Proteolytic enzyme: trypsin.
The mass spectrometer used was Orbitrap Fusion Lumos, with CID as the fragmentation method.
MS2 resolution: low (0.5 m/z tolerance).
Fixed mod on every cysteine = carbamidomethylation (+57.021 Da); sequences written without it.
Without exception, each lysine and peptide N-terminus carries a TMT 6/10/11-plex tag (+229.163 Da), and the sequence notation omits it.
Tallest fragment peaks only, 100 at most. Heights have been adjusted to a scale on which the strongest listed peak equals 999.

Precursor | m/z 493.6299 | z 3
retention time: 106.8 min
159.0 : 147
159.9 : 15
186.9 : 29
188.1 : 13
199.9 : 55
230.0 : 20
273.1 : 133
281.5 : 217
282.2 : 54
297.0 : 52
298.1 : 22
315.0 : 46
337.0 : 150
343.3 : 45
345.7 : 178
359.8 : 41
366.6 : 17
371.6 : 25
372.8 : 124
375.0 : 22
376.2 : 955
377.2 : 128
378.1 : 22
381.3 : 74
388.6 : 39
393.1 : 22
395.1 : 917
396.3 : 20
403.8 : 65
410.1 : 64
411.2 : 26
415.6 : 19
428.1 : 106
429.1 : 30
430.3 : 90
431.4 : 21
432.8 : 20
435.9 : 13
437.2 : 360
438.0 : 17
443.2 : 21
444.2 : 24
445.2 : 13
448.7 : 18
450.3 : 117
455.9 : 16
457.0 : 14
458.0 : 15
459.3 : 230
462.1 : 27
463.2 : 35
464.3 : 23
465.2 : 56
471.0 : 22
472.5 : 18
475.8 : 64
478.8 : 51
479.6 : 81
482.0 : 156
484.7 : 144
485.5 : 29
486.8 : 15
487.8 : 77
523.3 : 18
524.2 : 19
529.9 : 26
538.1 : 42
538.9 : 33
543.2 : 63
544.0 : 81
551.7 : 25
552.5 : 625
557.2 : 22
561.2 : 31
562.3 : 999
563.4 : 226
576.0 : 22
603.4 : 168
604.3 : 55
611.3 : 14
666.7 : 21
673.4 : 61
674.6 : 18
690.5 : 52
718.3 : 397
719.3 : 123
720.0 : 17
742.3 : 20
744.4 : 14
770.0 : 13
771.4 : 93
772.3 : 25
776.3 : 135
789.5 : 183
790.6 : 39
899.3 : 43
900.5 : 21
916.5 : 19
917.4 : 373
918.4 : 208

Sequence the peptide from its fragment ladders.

The precursor's neutral mass is 1477.868 Da, given m/z 493.6299 and charge 3+.

y ladder, read from the C-terminal end, beginning with water plus a proton (19.018):
y1 376.2: +357.2 = K(+229.16)
y2 562.3: +186.1 = W
y3 690.5: +128.2 = Q
From the end of the y ladder to the whole peptide (MH+): 788.4 = a gap of unknown composition

b series, reading in from the N-terminus, initial value a proton (1.007):
b1 343.3: +342.3 = L/I with the terminal +229.16
b3 603.4: +260.1 = a gap that fits E + M, or F + L/I, or L/I + M(+15.99), or P + Y (order open)
b4 718.3: +114.9 = D
b5 789.5: +71.2 = A
b6 917.4: +127.9 = Q
From the final b ion to the whole peptide (MH+ minus water): 543.5 = a gap that fits K(+229.16) + W (order open)

The steps fix L[gap 260.1]DAQWK, where a mass stands for residues that they leave open. Each L may be isoleucine.

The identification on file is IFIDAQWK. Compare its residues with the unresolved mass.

260.1 = FI (calculated 260.152)
The whole peptide comes to 1477.870 Da, against 1477.868 measured.

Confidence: 99%
Ion assignments: 159.0 W immonium; 281.5 y2(2+); 343.3 b1; 345.7 y3(2+); 376.2 y1; 377.2 y1 iso1; 381.3 y4(2+); 395.1 b5(2+); 450.3 b6-H2O(2+); 459.3 b6(2+); 552.5 b7(2+); 562.3 y2; 563.4 y2 iso1; 603.4 b3; 604.3 b3 iso1; 690.5 y3; 718.3 b4; 719.3 b4 iso1; 771.4 b5-H2O; 772.3 b5-H2O iso1; 789.5 b5; 790.6 b5 iso1; 917.4 b6; 918.4 b6 iso1